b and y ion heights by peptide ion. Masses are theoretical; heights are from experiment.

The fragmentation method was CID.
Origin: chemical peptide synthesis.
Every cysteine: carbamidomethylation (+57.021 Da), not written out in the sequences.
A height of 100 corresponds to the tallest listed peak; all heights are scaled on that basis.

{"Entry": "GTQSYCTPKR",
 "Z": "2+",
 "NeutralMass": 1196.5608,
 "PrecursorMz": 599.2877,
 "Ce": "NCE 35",
 "data": [[175.119,19,"y1+"],[303.214,9,"y2+"],[331.176,8,"y5++"],[374.167,13,"b4+"],[400.267,75,"y3+"],[456.224,32,"y7++"],[501.314,63,"y4+"],[512.232,49,"b9++"],[537.230,34,"b5+"],[570.777,48,"y9++"],[661.345,83,"y5+"],[697.261,4,"b6+"],[798.309,28,"b7+"],[824.408,55,"y6+"],[911.440,100,"y7+"],[1023.456,13,"b9+"],[1039.499,6,"y8+"]]}

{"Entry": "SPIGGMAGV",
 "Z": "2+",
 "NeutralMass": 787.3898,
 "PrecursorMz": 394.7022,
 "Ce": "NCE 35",
 "data": [[118.086,15,"y1+"],[175.108,2,"y2+"],[185.092,8,"b2+"],[246.145,8,"y3+"],[298.176,3,"b3+"],[355.198,31,"b4+"],[377.185,100,"y4+"],[412.219,2,"b5+"],[434.207,2,"y5+"],[491.228,1,"y6+"],[543.260,28,"b6+"],[604.312,9,"y7+"],[614.297,1,"b7+"],[671.318,51,"b8+"],[701.365,1,"y8+"]]}

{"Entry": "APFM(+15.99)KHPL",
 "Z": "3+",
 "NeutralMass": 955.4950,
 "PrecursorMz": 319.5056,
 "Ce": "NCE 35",
 "data": [[132.102,1,"y1+"],[169.097,2,"b2+"],[183.610,1,"y3++"],[229.155,11,"y2+"],[247.658,1,"y4++"],[296.152,35,"b5++"],[316.166,1,"b3+"],[321.176,1,"y5++"],[364.681,6,"b6++"],[366.214,1,"y3+"],[413.207,73,"b7++"],[443.236,100,"y7++"],[463.201,1,"b4+"],[494.309,1,"y4+"],[591.296,1,"b5+"],[641.344,1,"y5+"],[728.355,1,"b6+"],[788.412,1,"y6+"]]}

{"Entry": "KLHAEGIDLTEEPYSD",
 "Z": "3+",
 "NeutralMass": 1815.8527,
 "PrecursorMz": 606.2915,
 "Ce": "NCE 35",
 "data": [[190.126,1,"b3++"],[221.077,10,"y2+"],[242.186,1,"b2+"],[290.166,1,"b5++"],[375.219,3,"b7++"],[379.245,1,"b3+"],[384.140,1,"y3+"],[432.732,5,"b8++"],[450.282,1,"b4+"],[481.193,13,"y4+"],[489.274,12,"b9++"],[539.798,10,"b10++"],[579.325,1,"b5+"],[604.320,1,"b11++"],[636.346,1,"b6+"],[668.841,47,"b12++"],[717.367,3,"b13++"],[739.278,1,"y6+"],[749.430,1,"b7+"],[788.344,1,"y14++"],[798.899,100,"b14++"],[840.326,3,"y7+"],[842.415,56,"b15++"],[864.457,1,"b8+"],[953.410,1,"y8+"],[977.541,1,"b9+"],[1068.437,1,"y9+"],[1078.589,1,"b10+"],[1207.632,1,"b11+"],[1238.542,1,"y11+"],[1336.674,1,"b12+"],[1367.585,1,"y12+"]]}

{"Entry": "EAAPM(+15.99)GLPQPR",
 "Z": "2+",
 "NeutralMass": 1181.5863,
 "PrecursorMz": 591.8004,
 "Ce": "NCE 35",
 "data": [[175.119,1,"y1+"],[201.087,1,"b2+"],[272.124,10,"b3+"],[272.172,10,"y2+"],[334.198,1,"y6++"],[369.177,1,"b4+"],[400.230,1,"y3+"],[407.716,1,"y7++"],[456.242,100,"y8++"],[491.761,14,"y9++"],[497.283,42,"y4+"],[516.212,2,"b5+"],[527.279,1,"y10++"],[573.234,7,"b6+"],[610.367,1,"y5+"],[667.389,7,"y6+"],[686.318,10,"b7+"],[783.371,1,"b8+"],[814.424,1,"y7+"],[911.429,12,"b9+"],[911.477,12,"y8+"],[982.514,1,"y9+"],[1008.482,1,"b10+"],[1053.551,1,"y10+"]]}

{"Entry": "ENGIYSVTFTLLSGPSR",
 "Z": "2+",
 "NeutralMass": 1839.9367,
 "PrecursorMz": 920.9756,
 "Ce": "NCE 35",
 "data": [[301.114,2,"b3+"],[359.204,7,"y3+"],[414.198,5,"b4+"],[416.225,49,"y4+"],[489.274,1,"y9++"],[503.257,55,"y5+"],[577.262,3,"b5+"],[589.332,1,"y11++"],[616.341,46,"y6+"],[664.294,2,"b6+"],[714.380,2,"y13++"],[729.425,26,"y7+"],[763.362,9,"b7+"],[770.922,1,"y14++"],[799.433,1,"y15++"],[830.473,45,"y8+"],[856.454,6,"y16++"],[864.410,15,"b8+"],[977.541,40,"y9+"],[1011.478,7,"b9+"],[1078.589,100,"y10+"],[1112.526,5,"b10+"],[1177.658,21,"y11+"],[1225.610,10,"b11+"],[1264.690,47,"y12+"],[1338.694,20,"b12+"],[1425.726,31,"b13+"],[1427.753,61,"y13+"],[1482.747,4,"b14+"],[1540.837,2,"y14+"],[1579.800,1,"b15+"],[1597.858,4,"y15+"],[1666.832,3,"b16+"],[1711.901,1,"y16+"]]}

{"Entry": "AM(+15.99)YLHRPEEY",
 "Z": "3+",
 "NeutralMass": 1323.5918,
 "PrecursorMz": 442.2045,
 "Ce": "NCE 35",
 "data": [[182.081,20,"y1+"],[219.080,4,"b2+"],[311.124,1,"y2+"],[316.647,3,"b5++"],[347.164,1,"y5++"],[382.143,12,"b3+"],[394.697,9,"b6++"],[415.693,6,"y6++"],[443.224,1,"b7++"],[472.235,3,"y7++"],[495.227,1,"b4+"],[507.745,13,"b8++"],[537.219,5,"y4+"],[553.767,31,"y8++"],[572.266,100,"b9++"],[627.285,13,"y9++"],[632.286,1,"b5+"],[693.320,3,"y5+"],[788.387,1,"b6+"],[830.379,1,"y6+"],[943.463,1,"y7+"]]}

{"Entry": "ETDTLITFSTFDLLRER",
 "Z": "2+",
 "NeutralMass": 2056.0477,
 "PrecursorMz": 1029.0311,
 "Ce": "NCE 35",
 "data": [[304.162,1,"y2+"],[346.124,1,"b3+"],[447.172,1,"b4+"],[460.263,1,"y3+"],[525.291,1,"y8++"],[560.256,2,"b5+"],[568.807,1,"y9++"],[573.347,1,"y4+"],[642.341,2,"y10++"],[673.340,2,"b6+"],[686.431,48,"y5+"],[692.865,5,"y11++"],[749.407,4,"y12++"],[774.388,2,"b7+"],[801.458,3,"y6+"],[805.949,4,"y13++"],[856.473,100,"y14++"],[877.454,1,"b15++"],[913.986,7,"y15++"],[921.456,3,"b8+"],[941.975,1,"b16++"],[948.526,3,"y7+"],[964.510,24,"y16++"],[1008.488,5,"b9+"],[1049.574,2,"y8+"],[1109.536,1,"b10+"],[1136.606,5,"y9+"],[1256.604,1,"b11+"],[1283.674,3,"y10+"],[1371.631,4,"b12+"],[1384.722,6,"y11+"],[1484.716,1,"b13+"],[1497.806,2,"y12+"],[1597.800,1,"b14+"],[1610.890,1,"y13+"],[1711.938,1,"y14+"],[1753.901,2,"b15+"],[1882.943,10,"b16+"],[1928.012,1,"y16+"]]}

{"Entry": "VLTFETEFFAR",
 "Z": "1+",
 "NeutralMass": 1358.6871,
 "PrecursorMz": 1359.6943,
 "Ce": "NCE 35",
 "data": [[393.224,1,"y3+"],[461.276,4,"b4+"],[540.293,68,"y4+"],[590.318,12,"b5+"],[669.336,8,"y5+"],[691.366,5,"b6+"],[770.383,100,"y6+"],[820.409,9,"b7+"],[899.426,9,"y7+"],[967.477,9,"b8+"],[1046.494,18,"y8+"],[1114.546,6,"b9+"],[1147.542,24,"y9+"],[1185.583,4,"b10+"],[1260.626,6,"y10+"]]}

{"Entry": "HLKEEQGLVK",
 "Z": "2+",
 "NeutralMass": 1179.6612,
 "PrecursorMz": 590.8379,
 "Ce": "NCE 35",
 "data": [[246.181,5,"y2+"],[251.150,47,"b2+"],[319.169,1,"b5++"],[337.198,1,"y6++"],[359.265,1,"y3+"],[379.245,3,"b3+"],[383.198,1,"b6++"],[401.719,1,"y7++"],[416.287,4,"y4+"],[465.766,4,"y8++"],[468.251,6,"b8++"],[517.785,12,"b9++"],[522.308,29,"y9++"],[544.345,9,"y5+"],[637.330,8,"b5+"],[673.388,10,"y6+"],[765.389,4,"b6+"],[802.430,33,"y7+"],[822.410,2,"b7+"],[930.525,100,"y8+"],[935.495,13,"b8+"],[1034.563,17,"b9+"],[1043.609,15,"y9+"]]}

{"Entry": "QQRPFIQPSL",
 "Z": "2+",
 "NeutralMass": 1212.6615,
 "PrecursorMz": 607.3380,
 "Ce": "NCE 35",
 "data": [[219.134,6,"y2+"],[257.124,1,"b2+"],[316.187,72,"y3+"],[329.177,1,"b5++"],[385.719,1,"b6++"],[413.226,23,"b3+"],[444.245,17,"y4+"],[449.748,5,"b7++"],[479.279,1,"y8++"],[498.275,4,"b8++"],[510.278,7,"b4+"],[541.791,100,"b9++"],[543.309,5,"y9++"],[557.329,2,"y5+"],[657.347,3,"b5+"],[770.431,23,"b6+"],[801.451,6,"y7+"],[898.489,81,"b7+"],[957.552,2,"y8+"],[995.542,1,"b8+"],[1082.574,1,"b9+"],[1085.610,5,"y9+"]]}